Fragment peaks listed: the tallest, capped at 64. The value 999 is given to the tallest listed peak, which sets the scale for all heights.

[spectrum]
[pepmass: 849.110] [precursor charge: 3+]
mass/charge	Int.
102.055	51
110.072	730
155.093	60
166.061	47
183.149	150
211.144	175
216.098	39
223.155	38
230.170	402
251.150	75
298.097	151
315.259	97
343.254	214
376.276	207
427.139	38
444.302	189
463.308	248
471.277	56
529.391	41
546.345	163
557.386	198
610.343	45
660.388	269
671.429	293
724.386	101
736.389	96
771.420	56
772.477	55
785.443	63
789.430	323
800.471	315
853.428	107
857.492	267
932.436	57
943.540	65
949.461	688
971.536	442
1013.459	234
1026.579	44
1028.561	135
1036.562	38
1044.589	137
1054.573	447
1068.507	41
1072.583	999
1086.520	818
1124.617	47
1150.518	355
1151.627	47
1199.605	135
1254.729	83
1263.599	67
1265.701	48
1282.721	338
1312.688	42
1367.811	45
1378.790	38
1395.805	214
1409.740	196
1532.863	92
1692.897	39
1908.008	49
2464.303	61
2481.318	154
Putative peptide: [TMT6plex]-LTLNEGNTPLIHC[Carbamidomethyl]ENM[Oxidation]SK[TMT6plex]
Reliability: 99%
Alternative assignments: nothing close
Molecular formula: C102[13C]8H183N27[15N]2O35S2
Calculated mass: 2544.3082 Da
Bonds covered: 16 of 17
Assignments:
mz,ion
376.276,y1+
463.308,y2+
610.343,y3+
724.386,y4+
853.428,y5+
1013.459,y6+
1150.518,y7+
1263.599,y8+
343.254,b1+
444.302,b2+
557.386,b3+
671.429,b4+
800.471,b5+
857.492,b6+
971.536,b7+
1072.583,b8+
1282.721,b10+
1395.805,b11+
1532.863,b12+
1692.897,b13+
223.155,y2-H2O++
546.345,y3-CH4SO+
660.388,y4-CH4SO+
789.430,y5-CH4SO+
949.461,y6-CH4SO+
1086.520,y7-CH4SO+
1199.605,y8-CH4SO+
1312.688,y9-CH4SO+
1409.740,y10-CH4SO+
1054.573,b8-H2O+
1151.627,b9-H2O+
1265.701,b10-NH3+
1378.790,b11-NH3+
315.259,a1+
529.391,a3+
772.477,a5+
943.540,a7+
1044.589,a8+
1254.729,a10+
1367.811,a11+
183.149,int(PL-CO)
211.144,int(PL)
216.098,int(NT)
251.150,int(IH)
298.097,int(HC[Carbamidomethyl])
427.139,int(HC[Carbamidomethyl]E)
102.055,immonium E
110.072,immonium H
230.170,whole tag

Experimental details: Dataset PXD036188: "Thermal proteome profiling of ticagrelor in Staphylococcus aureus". Biological source: Staphylococcus aureus. Sample conditions: tmt mix: ticagrelor doses and temperatures (2D thermal proteome profiling). Protease: trypsin. The experiment used Q Exactive as its mass spectrometer.